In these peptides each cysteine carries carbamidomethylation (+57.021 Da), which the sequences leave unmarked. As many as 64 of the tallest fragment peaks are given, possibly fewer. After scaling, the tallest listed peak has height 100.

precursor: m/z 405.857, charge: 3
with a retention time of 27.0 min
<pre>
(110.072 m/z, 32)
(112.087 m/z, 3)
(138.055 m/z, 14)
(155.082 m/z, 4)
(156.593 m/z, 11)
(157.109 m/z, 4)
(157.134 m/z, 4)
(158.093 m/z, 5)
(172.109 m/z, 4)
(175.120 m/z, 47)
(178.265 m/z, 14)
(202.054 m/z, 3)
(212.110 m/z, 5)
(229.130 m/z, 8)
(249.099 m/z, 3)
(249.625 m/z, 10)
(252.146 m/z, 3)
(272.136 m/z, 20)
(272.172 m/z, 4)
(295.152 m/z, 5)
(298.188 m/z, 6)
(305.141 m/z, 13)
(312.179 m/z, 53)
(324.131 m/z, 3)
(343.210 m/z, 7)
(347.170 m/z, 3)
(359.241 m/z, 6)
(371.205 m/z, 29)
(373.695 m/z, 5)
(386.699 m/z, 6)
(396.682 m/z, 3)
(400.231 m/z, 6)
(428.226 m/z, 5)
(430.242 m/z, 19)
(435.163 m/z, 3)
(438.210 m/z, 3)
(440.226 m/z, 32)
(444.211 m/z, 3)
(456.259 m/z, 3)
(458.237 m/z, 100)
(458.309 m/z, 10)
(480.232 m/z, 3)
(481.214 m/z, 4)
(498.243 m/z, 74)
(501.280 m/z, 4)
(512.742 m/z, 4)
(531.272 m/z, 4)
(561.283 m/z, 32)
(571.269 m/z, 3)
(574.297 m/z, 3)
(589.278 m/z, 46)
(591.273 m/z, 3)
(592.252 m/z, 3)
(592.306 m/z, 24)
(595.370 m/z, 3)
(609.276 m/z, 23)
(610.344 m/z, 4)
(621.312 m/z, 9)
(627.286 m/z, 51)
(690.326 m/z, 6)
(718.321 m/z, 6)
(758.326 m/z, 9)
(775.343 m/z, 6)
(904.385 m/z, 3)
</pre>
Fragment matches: [(175.120, "y1 +R"), (312.179, "y2 +H"), (156.593, "y2++"), (498.243, "y4 +GE"), (249.625, "y4++"), (627.286, "y5 +E"), (758.326, "y6 +M"), (272.136, "b2 +RD"), (371.205, "b3 +V"), (458.237, "b4 +S"), (589.278, "b5 +M"), (718.321, "b6 +E"), (775.343, "b7 +G"), (904.385, "b8 +E"), (157.109, "y1-H2O"), (158.093, "y1-NH3"), (295.152, "y2-NH3"), (212.110, "y3-H2O++"), (480.232, "y4-H2O"), (481.214, "y4-NH3"), (609.276, "y5-H2O"), (305.141, "y5-H2O++"), (440.226, "b4-H2O"), (571.269, "b5-H2O"), (343.210, "a3"), (430.242, "a4"), (561.283, "a5"), (690.326, "a6"), (324.131, "internal-GEH"), (110.072, "immonium H"), (112.087, "immonium R-NH3")]
Candidates:
1) RDVSMEGEHR | secure, 99%
Molecular formula: C47H78N18O18S
Calculated mass: 1214.5462 Da
Share of listed intensity explained: 78%
Bond coverage: 8 of 9
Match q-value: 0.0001
Protein: phosphoenolpyruvate--protein phosphotransferase (ptsP, Q2K3T0)
Position in protein: 239-248
Observed mass: 1214.549 Da

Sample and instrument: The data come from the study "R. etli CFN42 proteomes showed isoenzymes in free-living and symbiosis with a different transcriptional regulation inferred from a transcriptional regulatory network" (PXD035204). The sample was obtained from Rhizobium etli CFN 42. Conditions of this sample: strain: CFN42; material: free-living cells; setting: free-living culture; time: 6 h growth; medium: minimal medium with ammonium chloride and succinate. The proteins were cleaved with trypsin. Acquired on LTQ with HCD.